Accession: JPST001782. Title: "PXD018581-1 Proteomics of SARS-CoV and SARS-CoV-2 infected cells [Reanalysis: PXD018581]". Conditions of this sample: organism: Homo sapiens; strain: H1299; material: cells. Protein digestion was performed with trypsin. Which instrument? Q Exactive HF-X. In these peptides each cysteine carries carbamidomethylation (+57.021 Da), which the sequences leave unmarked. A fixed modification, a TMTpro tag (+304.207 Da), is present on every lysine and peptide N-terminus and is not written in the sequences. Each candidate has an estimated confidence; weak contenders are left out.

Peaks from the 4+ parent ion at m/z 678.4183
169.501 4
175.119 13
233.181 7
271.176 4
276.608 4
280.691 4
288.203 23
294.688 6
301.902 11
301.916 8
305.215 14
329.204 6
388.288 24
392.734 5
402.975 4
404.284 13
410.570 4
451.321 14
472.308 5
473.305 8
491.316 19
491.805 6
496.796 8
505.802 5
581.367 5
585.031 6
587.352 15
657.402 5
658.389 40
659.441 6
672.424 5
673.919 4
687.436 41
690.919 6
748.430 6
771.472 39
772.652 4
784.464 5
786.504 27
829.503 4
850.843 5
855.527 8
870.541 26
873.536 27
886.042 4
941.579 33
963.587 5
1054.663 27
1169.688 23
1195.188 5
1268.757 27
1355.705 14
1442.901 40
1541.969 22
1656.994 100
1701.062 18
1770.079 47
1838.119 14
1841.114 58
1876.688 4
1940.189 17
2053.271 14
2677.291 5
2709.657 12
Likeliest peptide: VSPVVSHKVDLAVLAAVEIR
Confidence: very high
Modifications: only the fixed ones
Molecular formula: C111[13C]14H214N28[15N]4O33
Intensity explained: 79%
Bonds covered: 16 of 19
Residues whose order the peaks leave open: P3-V4, A16-E18
Assigned peaks: b10 = 1656.994; b12 = 1841.114; b11 = 1770.079; b4 = 687.436; y6 = 658.389; b8 = 1442.901; y7 = 771.472; y9 = 941.579; y10 = 1054.663; b6 = 873.536; y12 = 1268.757; b5 = 786.504; y8 = 870.541; y11 = 1169.688; y2 = 288.203; b9 = 1541.969; b2 = 491.316; y13 = 1701.062; b13 = 1940.189; y5 = 587.352; intact tag = 305.215; b14 = 2053.271; y14 = 1838.119; y1 = 175.119; b1 = 404.284; b2-H2O = 473.305; b6-H2O = 855.527; b7-H2O++ = 496.796; a4 = 659.441; HKVD internal = 784.464; SHK internal = 657.402; b7++ = 505.802; y2-NH3 = 271.176; precursor-H2O++++ = 673.919